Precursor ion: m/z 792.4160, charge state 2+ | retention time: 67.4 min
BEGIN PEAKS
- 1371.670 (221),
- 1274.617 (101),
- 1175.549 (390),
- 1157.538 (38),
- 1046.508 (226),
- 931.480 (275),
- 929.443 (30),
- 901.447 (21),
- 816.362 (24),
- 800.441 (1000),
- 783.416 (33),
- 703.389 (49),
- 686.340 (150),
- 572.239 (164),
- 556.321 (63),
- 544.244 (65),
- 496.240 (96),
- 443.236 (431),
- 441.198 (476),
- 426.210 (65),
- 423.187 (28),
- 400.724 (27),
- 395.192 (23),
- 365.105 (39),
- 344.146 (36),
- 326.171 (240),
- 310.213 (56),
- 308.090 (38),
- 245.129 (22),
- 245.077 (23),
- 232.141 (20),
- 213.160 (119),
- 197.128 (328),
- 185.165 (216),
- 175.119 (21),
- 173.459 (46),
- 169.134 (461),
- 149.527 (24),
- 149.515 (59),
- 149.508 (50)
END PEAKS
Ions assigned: 169.134 [int PV-CO], 175.119 [y1], 185.165 [a2], 197.128 [int PV], 213.160 [b2], 232.141 [y2], 245.077 [int ED], 245.129 [int PF], 310.213 [b3], 326.171 [int PVE], 344.146 [int VED], 400.724 [y7^2+], 426.210 [y4-NH3], 441.198 [int PVED], 443.236 [y4], 556.321 [y5], 572.239 [int PVEDM], 686.340 [y12^2+], 703.389 [y6], 783.416 [prec-H2O^2+], 800.441 [y7], 931.480 [y8], 1046.508 [y9], 1157.538 [y10-H2O], 1175.549 [y10], 1274.617 [y11], 1371.670 [y12]
Peptide call: VLPVEDMPFLPNGR (confidence 99%)
Mods: none; Molecular formula: C72H114N18O20S; Error: -0.2 ppm; Precursor neutral mass: 1582.817 Da; Order not fixed by the main ion series: V1-L2, P11-N12

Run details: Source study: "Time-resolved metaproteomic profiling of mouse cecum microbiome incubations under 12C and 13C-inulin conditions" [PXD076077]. Digestion was done with trypsin. The measurements used Orbitrap Fusion as the mass spectrometer and HCD for fragmentation.